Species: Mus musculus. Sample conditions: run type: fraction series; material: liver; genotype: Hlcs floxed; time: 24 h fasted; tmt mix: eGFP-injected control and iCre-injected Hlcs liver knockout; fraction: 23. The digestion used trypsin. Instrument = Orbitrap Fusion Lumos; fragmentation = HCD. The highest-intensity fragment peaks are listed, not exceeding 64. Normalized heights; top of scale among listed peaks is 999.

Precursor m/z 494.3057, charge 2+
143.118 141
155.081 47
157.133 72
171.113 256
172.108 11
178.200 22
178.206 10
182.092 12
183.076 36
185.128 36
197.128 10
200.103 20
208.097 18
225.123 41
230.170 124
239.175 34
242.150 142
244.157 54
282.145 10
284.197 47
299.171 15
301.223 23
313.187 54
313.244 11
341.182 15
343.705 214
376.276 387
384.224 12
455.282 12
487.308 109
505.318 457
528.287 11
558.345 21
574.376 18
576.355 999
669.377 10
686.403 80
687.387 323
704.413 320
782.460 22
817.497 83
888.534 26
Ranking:
1) VALQAEK[+229.1629] [secure, 99%]
Chemical formula: C41[13C]4H79N10[15N]O13 | Calculated mass: 986.5963 Da | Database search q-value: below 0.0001 | Measured neutral mass: 986.597 Da
Matched peaks:
| m/z | ion |
|---|---|
| 576.355 | y3 |
| 505.318 | y2 |
| 376.276 | y1 |
| 687.387 | y4-NH3 |
| 704.413 | y4 |
| 171.113 | b2 |
| 343.705 | y4-H2O 2+ |
| 242.150 | int. LQ |
| 143.118 | a2 |
| 230.170 | whole tag |
| 487.308 | y2-H2O |
| 817.497 | y5 |
| 686.403 | y4-H2O |
| 157.133 | int. AL-CO |
| 313.187 | int. ALQ |
| 284.197 | b3 |
| 185.128 | int. AL |
| 888.534 | y6 |
| 558.345 | y3-H2O |
| 200.103 | int. QA |
| 384.224 | int. ALQA |
| 172.108 | int. QA-CO |